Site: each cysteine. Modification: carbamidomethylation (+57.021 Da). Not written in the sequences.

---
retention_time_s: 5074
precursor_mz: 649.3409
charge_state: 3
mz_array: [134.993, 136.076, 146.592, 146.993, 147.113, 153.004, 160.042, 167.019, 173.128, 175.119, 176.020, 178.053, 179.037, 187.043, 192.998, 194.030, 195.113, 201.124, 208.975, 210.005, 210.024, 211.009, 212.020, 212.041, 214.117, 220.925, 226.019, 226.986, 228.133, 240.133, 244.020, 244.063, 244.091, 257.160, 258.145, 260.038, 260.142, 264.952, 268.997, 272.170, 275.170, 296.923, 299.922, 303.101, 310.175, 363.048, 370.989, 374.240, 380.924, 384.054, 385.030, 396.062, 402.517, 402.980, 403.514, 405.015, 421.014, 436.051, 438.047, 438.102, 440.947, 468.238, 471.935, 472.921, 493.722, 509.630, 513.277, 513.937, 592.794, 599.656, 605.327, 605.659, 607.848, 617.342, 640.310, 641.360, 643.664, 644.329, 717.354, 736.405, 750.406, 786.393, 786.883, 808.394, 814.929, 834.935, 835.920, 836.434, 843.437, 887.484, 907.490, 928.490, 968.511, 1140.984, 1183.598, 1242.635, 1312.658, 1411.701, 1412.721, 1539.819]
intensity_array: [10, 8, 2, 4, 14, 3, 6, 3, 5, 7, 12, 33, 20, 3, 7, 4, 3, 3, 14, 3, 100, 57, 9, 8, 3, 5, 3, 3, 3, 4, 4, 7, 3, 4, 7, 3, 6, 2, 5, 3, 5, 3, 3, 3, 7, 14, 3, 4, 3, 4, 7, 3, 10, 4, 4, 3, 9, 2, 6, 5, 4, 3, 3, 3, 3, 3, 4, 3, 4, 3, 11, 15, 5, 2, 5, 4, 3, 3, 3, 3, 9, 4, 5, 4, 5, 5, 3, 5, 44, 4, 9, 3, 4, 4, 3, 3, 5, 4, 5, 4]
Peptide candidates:
1. IFITMMSKSVRMM[Oxidation]LNK: very low
2. IFITMMSKSVRM[Oxidation]MLNK: very low
Ions assigned for the leading candidate: 147.113 [y1]; 374.240 [b3]; 468.238 [b8-NH3^2+]; 605.327 [y10^2+]; 643.664 [precursor-NH3^3+]; 786.883 [b13^2+]; 834.935 [b14-NH3^2+]; 843.437 [b14^2+]; 907.490 [y7]

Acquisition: The study's record names Homo sapiens and Mus musculus. Peptides were produced with trypsin as the protease. MS/MS acquired on Q Exactive.